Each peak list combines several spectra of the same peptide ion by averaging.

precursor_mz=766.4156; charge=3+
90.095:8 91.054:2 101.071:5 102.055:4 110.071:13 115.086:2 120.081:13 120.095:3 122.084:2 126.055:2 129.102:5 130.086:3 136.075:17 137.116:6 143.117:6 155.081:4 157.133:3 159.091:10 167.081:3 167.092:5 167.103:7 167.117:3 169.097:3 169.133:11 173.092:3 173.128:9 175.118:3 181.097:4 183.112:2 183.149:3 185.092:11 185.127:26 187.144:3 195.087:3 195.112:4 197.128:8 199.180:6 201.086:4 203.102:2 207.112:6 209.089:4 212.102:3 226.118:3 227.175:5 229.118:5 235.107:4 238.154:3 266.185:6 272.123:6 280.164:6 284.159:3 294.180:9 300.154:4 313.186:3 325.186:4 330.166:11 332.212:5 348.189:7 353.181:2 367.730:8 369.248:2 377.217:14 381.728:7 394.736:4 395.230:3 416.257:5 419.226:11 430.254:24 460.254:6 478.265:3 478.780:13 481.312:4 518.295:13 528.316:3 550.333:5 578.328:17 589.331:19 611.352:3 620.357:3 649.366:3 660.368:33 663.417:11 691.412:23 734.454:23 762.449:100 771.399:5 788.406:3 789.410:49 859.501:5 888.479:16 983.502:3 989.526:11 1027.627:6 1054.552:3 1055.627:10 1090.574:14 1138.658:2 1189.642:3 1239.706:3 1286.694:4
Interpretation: AIVM[Carbamidomethyl]PNLAPPVTTVEAAVAYR[Carbamidomethyl] [low] or AIVMPNLAPPVTTVE[Carbamidomethyl]AAVAYR[Carbamidomethyl] [very low] or AEAIHYIGDLVQRTEVELLK [very low]
Identified fragments (first sequence): b2 185.127, imm(Y) 136.075, b3-H2O 266.185, imm(E) 102.055, b2-H2O 167.117, a2 157.133

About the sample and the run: Material from Escherichia coli was analysed. Peptide fragmentation: HCD.